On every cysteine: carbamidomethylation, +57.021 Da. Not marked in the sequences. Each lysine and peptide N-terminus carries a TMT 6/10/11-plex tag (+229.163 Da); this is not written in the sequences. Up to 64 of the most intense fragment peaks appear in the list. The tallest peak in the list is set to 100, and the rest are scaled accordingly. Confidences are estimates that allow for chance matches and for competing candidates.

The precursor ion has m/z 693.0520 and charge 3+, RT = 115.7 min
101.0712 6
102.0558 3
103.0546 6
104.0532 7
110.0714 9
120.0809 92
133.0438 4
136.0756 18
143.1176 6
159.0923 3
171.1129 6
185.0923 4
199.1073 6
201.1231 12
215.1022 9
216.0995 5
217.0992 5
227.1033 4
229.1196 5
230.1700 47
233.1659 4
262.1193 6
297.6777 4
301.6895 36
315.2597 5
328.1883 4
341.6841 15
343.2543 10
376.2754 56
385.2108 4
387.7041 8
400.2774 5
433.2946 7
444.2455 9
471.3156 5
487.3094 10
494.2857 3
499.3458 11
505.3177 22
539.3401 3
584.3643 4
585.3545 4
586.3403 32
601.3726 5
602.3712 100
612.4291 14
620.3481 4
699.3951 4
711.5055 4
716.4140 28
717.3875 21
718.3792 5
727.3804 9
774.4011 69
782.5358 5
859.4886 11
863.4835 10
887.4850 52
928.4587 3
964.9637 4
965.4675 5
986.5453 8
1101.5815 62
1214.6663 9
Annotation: 376.28 (y1 +K) | 505.32 (y2 +E) | 602.37 (y3 +P) | 301.69 (y3 2+) | 716.41 (y4 +N) | 863.48 (y5 +F) | 343.25 (b1 +L) | 471.32 (b2 +Q) | 586.34 (b3 +D) | 717.39 (b4 +M) | 774.40 (b5 +G) | 887.49 (b6 +L) | 986.55 (b7 +V) | 1101.58 (b8 +D) | 1214.67 (b9 +L) | 487.31 (y2-H2O) | 584.36 (y3-H2O) | 315.26 (a1) | 859.49 (a6) | 143.12 (int(GL-CO)) | 171.11 (int(GL)) | 199.11 (int(PE-CO)) | 201.12 (int(DL-CO)) | 215.10 (int(VD)) | 227.10 (int(PE)) | 229.12 (int(DL)) | 262.12 (int(FN)) | 328.19 (int(LVD)) | 385.21 (int(GLVD)) | 101.07 (Imm-Q) | 102.06 (Imm-E) | 104.05 (Imm-M) | 120.08 (Imm-F) | 230.17 (intact tag)
Proposed sequence: LQDMGLVDLFNPEK - 99%
PTMs: only the fixed ones | Calculated monoisotopic mass: 2076.1331 Da | Precursor mass error: +0.5 ppm | Matched intensity: 80% | Bond coverage: 13 of 13 | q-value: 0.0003 | Precursor neutral mass: 2076.134 Da | Order not shown by the fragments: none

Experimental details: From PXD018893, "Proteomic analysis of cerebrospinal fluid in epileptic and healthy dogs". The sample analysed here came from Canis lupus familiaris. Experimental condition: material: cerebrospinal fluid. The digestion used trypsin. Recorded on Q Exactive Plus.